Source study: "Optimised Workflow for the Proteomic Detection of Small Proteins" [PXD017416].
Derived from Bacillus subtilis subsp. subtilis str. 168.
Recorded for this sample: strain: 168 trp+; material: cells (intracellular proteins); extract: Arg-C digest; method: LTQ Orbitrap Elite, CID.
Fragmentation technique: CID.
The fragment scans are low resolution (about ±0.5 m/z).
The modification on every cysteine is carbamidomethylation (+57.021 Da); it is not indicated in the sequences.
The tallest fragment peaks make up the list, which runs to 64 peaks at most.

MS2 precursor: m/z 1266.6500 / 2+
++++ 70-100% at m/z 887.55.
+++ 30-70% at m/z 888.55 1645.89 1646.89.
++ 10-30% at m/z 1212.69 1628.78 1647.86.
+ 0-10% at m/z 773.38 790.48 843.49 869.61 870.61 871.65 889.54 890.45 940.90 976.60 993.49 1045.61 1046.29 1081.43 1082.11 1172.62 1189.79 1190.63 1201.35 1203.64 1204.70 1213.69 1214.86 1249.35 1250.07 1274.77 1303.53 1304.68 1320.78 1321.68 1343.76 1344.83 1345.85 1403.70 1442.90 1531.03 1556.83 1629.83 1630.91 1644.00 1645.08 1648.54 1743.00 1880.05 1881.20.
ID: NQEAPIHVSNVMPLDPKTGEVTR (confidence 0.99)
Mods: none
Molecular formula: C108H178N32O36S
Theoretical neutral mass: 2531.2802 Da
Share of listed intensity explained: 84%
Cleavages seen: 7 of 22
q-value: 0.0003
Protein match: Large ribosomal subunit protein uL24 (rplX, P0CI78)
Residues: 58-80
Taxon: Bacillus subtilis
Neutral mass: 2531.285 Da
Specificity: one end was not made by the enzyme
Order taken from the database: N1-E3, P5-V8, N10-V11, P13-D15, P16-R23
Explained peaks: 869.61 y8-H2O, 887.55 y8, 888.55 y8 isotope, 889.54 b8, 890.45 b8 isotope, 976.60 b9, 1045.61 y19^2+, 1081.43 y20^2+, 1189.79 b11, 1190.63 b11 isotope, 1212.69 y11, 1213.69 y11 isotope, 1320.78 b12, 1321.68 b12 isotope, 1343.76 y12, 1344.83 y12 isotope, 1628.78 b15-NH3, 1629.83 b15-NH3 isotope, 1644.00 y15, 1645.08 y15 isotope, 1645.89 b15, 1646.89 b15 isotope